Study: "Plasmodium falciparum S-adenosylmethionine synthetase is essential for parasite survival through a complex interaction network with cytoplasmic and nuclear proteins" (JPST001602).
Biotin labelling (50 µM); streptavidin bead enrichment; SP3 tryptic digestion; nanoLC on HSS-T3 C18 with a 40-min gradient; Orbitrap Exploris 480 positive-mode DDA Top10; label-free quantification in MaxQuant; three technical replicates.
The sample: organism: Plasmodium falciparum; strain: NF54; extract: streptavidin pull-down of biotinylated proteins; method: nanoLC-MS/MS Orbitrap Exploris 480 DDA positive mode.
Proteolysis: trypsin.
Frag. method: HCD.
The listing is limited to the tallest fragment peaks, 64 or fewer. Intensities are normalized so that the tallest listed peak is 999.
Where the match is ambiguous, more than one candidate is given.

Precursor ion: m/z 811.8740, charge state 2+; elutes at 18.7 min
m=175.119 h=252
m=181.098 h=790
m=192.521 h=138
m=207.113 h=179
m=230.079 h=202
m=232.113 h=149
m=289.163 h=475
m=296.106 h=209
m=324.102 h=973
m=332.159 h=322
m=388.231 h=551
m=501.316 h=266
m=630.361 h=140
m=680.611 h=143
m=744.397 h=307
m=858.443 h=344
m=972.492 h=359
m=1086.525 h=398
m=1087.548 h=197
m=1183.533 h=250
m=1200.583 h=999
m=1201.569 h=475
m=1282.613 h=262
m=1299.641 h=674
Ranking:
#1 YC(cam)VNNNNNEIVNR | 99%
Modifications: carbamidomethylation on C2 | Molecular formula: C65H103N23O24S | Calculated mass: 1621.7267 Da | Mass error: +4.2 ppm | Share of listed intensity explained: 71% | Bonds covered: 11 of 12 | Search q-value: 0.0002
Annotated peaks:
175.12 y1
289.16 y2
296.11 a2
324.10 b2
388.23 y3
501.32 y4
630.36 y5
744.40 y6
858.44 y7
972.49 y8
1086.53 y9
1183.53 y10-NH3
1200.58 y10
1282.61 y11-NH3
1299.64 y11